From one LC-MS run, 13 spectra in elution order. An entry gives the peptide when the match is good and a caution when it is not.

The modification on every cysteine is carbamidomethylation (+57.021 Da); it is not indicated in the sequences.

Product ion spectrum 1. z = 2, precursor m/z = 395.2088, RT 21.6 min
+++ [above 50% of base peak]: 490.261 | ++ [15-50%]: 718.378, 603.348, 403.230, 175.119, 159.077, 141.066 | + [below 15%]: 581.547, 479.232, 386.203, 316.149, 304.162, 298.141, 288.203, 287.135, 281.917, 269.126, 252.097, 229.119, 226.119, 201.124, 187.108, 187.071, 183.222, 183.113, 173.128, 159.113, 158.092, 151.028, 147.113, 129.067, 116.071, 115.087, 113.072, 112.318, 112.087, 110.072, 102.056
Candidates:
1. ADISVER (confidence 0.99)
Mods: none | Calculated mass: 788.4028 Da | Share of listed intensity explained: 83%
Annotation:
102.056  immonium E
112.087  immonium R-NH3
158.092  y1-NH3
159.077  a2
159.113  internal-SV-CO
173.128  internal-IS-CO
175.119  y1
183.113  internal-IS-H2O
187.071  b2
187.108  internal-SV
201.124  internal-IS
229.119  internal-DI
287.135  y2-NH3
298.141  internal-DIS-H2O
304.162  y2
316.149  internal-DIS
386.203  p-H2O^2+
403.230  y3
490.261  y4
603.348  y5
718.378  y6

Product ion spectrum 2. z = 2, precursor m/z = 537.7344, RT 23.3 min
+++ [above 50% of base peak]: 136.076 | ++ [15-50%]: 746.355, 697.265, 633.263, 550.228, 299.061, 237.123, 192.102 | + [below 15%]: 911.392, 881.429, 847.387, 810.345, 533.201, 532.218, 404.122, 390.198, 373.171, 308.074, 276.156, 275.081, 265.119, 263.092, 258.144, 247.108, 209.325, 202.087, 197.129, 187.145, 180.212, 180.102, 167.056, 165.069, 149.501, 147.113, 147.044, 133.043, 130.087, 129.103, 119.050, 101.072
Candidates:
1. YTLM(ox)CNEK (confidence 0.99)
Mods: oxidation on M4 | Calculated mass: 1073.4522 Da | Share of listed intensity explained: 68%
Annotation:
129.103  y1-H2O
130.087  y1-NH3
133.043  immonium C(cam)
136.076  immonium Y
147.113  y1
237.123  a2
247.108  b2-H2O
258.144  y2-H2O
265.119  b2
275.081  internal-CN
276.156  y2
308.074  internal-M(ox)C
373.171  y3-NH3
390.198  y3
404.122  internal-CNE
532.218  y4-H2O
533.201  y4-NH3
550.228  y4
633.263  y5-CH4SO
697.265  y5
746.355  y6-CH4SO
810.345  y6
911.392  y7

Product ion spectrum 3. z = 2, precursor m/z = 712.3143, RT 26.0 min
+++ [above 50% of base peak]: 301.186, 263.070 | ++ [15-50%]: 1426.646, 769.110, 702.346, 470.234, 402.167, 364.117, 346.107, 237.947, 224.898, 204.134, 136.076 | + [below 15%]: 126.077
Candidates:
1. M(ox)DTVCVANDTPGK (confidence 0.90)
Mods: oxidation on M1 | Calculated mass: 1422.6119 Da | Share of listed intensity explained: 65%
Annotation:
204.134  y2
263.070  b2
301.186  y3
346.107  b3-H2O
364.117  b3
702.346  y7

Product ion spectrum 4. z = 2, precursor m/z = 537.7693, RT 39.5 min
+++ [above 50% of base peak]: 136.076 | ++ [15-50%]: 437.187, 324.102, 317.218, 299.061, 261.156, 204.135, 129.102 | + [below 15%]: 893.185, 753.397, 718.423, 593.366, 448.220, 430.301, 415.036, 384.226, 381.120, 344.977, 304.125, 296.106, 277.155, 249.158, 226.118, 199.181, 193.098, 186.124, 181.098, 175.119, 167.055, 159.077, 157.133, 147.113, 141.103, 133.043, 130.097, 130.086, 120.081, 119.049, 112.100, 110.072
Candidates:
1. TGYCYILGK (confidence 0.99)
Mods: only the fixed ones | Calculated mass: 1073.5216 Da | Share of listed intensity explained: 71%
Annotation:
129.102  y1-H2O
130.086  y1-NH3
133.043  immonium C(cam)
136.076  immonium Y
147.113  y1
159.077  b2
186.124  y2-H2O
204.135  y2
249.158  internal-YI-CO
277.155  internal-YI
296.106  internal-YC-CO
317.218  y3
324.102  internal-YC
381.120  internal-GYC
430.301  y4
437.187  internal-CYI
593.366  y5
753.397  y6

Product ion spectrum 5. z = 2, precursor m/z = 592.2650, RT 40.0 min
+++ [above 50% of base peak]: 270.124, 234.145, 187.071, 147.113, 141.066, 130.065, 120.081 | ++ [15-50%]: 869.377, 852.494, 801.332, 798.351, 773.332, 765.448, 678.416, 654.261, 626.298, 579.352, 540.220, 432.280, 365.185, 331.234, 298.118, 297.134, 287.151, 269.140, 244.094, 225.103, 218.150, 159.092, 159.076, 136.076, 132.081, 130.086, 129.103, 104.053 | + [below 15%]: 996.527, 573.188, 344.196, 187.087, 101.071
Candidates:
1. QWAGDNFMSK (confidence 0.99)
Mods: none | Calculated mass: 1182.5128 Da | Share of listed intensity explained: 44%
Annotation:
101.071  a1
104.053  immonium M
120.081  immonium F
129.103  y1-H2O
130.086  y1-NH3
147.113  y1
159.092  immonium W
234.145  y2
287.151  a2
297.134  b2-H2O
298.118  b2-NH3
365.185  y3
540.220  b5-H2O
626.298  y5
654.261  b6-H2O
798.351  y7
801.332  b7-H2O
869.377  y8
Looks chimeric with: ADGSSSVFTLAK, 2+, precursor 591.81. Ions: b2 187.071, y2 218.150, b3 244.094, y3 331.234, y4 432.280, y5 579.352, y6 678.416, y7 765.448

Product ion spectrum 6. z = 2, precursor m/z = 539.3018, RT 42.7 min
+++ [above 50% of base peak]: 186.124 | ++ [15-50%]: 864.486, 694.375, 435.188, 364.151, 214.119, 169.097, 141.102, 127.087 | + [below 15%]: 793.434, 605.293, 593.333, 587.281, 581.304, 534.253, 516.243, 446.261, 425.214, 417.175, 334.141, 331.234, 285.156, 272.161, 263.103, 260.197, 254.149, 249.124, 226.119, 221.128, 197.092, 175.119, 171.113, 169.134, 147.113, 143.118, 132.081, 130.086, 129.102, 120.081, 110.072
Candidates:
1. NVAVTFDAIK (confidence 0.99)
Mods: none | Calculated mass: 1076.5866 Da | Share of listed intensity explained: 70%
Annotation:
120.081  immonium F
129.102  y1-H2O
130.086  y1-NH3
143.118  internal-VA-CO
147.113  y1
171.113  internal-VA
186.124  a2
197.092  b2-NH3
214.119  b2
221.128  internal-TF-CO
249.124  internal-TF
254.149  internal-AVT-H2O
260.197  y2
263.103  internal-FD
272.161  internal-AVT
285.156  b3
331.234  y3
334.141  internal-FDA
364.151  internal-TFD
435.188  internal-TFDA
446.261  y4
593.333  y5
694.375  y6
864.486  y8

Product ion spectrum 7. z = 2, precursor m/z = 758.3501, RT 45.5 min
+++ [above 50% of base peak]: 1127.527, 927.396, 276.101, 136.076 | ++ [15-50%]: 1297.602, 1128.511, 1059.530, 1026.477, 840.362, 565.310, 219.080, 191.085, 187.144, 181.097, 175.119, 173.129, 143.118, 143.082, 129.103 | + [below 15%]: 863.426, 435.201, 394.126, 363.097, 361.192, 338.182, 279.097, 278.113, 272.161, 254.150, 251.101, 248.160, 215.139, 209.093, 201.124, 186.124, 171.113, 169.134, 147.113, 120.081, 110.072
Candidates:
1. SMGLTVSCDLNYR (confidence 0.99)
Mods: only the fixed ones | Calculated mass: 1514.6857 Da | Share of listed intensity explained: 71%
Annotation:
136.076  immonium Y
143.118  internal-GL-CO
171.113  internal-GL
173.129  internal-TV-CO
175.119  y1
187.144  internal-LT-CO
191.085  a2
201.124  internal-TV
215.139  internal-LT
219.080  b2
254.150  internal-GLT-H2O
272.161  internal-GLT
276.101  b3
278.113  internal-NY
338.182  y2
363.097  internal-SCD
435.201  y3-NH3
565.310  y4
840.362  y6
927.396  y7
1026.477  y8
1127.527  y9
1297.602  y11

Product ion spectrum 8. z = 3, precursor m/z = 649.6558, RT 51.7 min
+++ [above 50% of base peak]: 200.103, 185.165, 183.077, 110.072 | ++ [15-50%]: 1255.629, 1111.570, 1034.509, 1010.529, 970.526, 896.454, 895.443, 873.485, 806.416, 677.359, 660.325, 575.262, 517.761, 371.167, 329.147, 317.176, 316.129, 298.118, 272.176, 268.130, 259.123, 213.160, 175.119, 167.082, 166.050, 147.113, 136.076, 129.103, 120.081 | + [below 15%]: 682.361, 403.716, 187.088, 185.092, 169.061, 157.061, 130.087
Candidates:
1. AQEWIPSTPMHVLM(ox)YK (confidence 0.45)
2. AQEWLPSTPMHVIM(ox)YK (confidence 0.45)
Annotation for the first candidate:
110.072  immonium H
129.103  y1-H2O
130.087  y1-NH3
136.076  immonium Y
147.113  y1
167.082  internal-PS-H2O
183.077  b2-NH3
185.092  internal-PS
185.165  internal-VL-CO
200.103  b2
213.160  internal-VL
298.118  internal-EW-H2O
316.129  internal-EW
329.147  b3
403.716  y6^2+
517.761  y8^2+
660.325  y11^2+
806.416  y6
895.443  b8-H2O
1034.509  y8

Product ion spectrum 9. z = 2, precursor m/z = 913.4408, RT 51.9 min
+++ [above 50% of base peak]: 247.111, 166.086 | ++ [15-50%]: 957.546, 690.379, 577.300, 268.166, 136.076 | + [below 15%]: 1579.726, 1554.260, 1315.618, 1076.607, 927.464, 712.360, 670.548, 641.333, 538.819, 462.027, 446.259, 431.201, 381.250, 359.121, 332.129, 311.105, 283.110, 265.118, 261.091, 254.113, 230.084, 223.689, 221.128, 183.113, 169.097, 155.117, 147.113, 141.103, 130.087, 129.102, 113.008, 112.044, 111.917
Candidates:
1. VM(ox)YTDNEPAVIMEAVK (confidence 0.90)
Mods: oxidation on M2 | Calculated mass: 1824.8638 Da | Share of listed intensity explained: 50%
Annotation:
129.102  y1-H2O
130.087  y1-NH3
136.076  immonium Y
147.113  y1
183.113  b2-CH4SO
247.111  b2
268.166  internal-PAV
332.129  internal-MEA
359.121  internal-DNE
381.250  internal-PAVI
446.259  y4
577.300  y5
641.333  internal-PAVIME
690.379  y6
957.546  y9

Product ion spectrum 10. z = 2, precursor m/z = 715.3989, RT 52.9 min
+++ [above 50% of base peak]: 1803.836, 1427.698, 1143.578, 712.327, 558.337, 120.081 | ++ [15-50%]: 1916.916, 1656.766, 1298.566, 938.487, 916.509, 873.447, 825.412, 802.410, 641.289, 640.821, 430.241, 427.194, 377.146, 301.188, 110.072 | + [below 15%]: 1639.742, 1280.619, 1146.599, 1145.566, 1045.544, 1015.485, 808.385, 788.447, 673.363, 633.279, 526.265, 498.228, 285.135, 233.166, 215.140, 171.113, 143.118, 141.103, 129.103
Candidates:
1. GLLTEGAGLSELAAK (confidence 0.90)
Mods: none | Calculated mass: 1428.7824 Da | Share of listed intensity explained: 10%
Annotation:
129.103  y1-H2O
143.118  a2
171.113  b2
430.241  y9^2+
788.447  y8
916.509  y10
1045.544  y11
1146.599  y12
Looks chimeric with: APSNQVDILLFNDFHGNVAEDTRPGK, 4+, precursor 714.36. Ions: y3 301.188, b5 498.228, y5 558.337, y6 673.363, b7 712.327, b8 825.412, b9 938.487, y11 1143.578, y13 1427.698, y15 1656.766, y16 1803.836, y17 1916.916

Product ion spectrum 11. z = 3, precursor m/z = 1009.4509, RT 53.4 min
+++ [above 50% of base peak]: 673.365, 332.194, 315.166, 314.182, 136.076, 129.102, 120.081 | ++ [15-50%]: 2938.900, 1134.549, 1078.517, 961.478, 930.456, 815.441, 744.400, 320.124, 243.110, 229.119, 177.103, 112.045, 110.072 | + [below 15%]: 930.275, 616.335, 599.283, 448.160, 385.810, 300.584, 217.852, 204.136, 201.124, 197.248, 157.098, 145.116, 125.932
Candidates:
1. IDMDSM(ox)NWNDKTYYVGFDAAGGGAVQGK (confidence 0.55)
2. IDM(ox)DSMNWNDKTYYVGFDAAGGGAVQGK (confidence 0.35)
Annotation for the first candidate:
120.081  immonium F
129.102  y1-H2O
136.076  immonium Y
157.098  internal-VG
201.124  a2
204.136  y2
229.119  b2
243.110  internal-AGGG
314.182  y3-H2O
315.166  y3-NH3
320.124  internal-GFD
332.194  y3
616.335  y7
673.365  y8
744.400  y9
815.441  y10
930.456  y11
1134.549  y13

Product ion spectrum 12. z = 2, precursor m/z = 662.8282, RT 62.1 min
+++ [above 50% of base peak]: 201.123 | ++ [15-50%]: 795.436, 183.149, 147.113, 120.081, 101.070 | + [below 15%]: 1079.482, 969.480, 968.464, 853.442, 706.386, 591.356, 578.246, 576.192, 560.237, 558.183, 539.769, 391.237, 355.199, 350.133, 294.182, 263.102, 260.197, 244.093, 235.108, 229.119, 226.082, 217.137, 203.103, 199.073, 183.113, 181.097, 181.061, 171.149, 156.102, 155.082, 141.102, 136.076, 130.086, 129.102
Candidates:
1. DIQDFDSLMIK (confidence 0.99)
Mods: none | Calculated mass: 1323.6381 Da | Share of listed intensity explained: 61%
Annotation:
101.070  immonium Q
120.081  immonium F
129.102  y1-H2O
130.086  y1-NH3
147.113  y1
201.123  a2
229.119  b2
235.108  internal-DF-CO
244.093  internal-QD
260.197  y2
263.102  internal-DF
350.133  internal-FDS
391.237  y3
539.769  y9-H2O^2+
591.356  y5
706.386  y6
853.442  y7
968.464  y8

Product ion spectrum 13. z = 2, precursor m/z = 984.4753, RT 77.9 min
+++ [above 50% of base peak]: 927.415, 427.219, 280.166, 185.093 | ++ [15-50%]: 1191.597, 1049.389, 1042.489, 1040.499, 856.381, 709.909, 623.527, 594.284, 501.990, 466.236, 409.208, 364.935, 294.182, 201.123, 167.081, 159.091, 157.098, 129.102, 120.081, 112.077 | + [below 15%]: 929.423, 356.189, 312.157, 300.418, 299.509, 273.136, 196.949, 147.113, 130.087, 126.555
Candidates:
1. DIPSLECIIAFDNADFK (confidence 0.90)
Mods: only the fixed ones | Calculated mass: 1966.9346 Da | Share of listed intensity explained: 49%
Annotation:
120.081  immonium F
129.102  y1-H2O
130.087  y1-NH3
147.113  y1
201.123  a2
294.182  y2
409.208  y3
427.219  internal-PSLE
594.284  y5
856.381  y7
927.415  y8
1040.499  y9

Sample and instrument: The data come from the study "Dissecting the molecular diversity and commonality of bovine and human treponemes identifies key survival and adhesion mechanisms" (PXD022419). Proteins were proteolysed with trypsin. The experiment used Q Exactive as its mass spectrometer.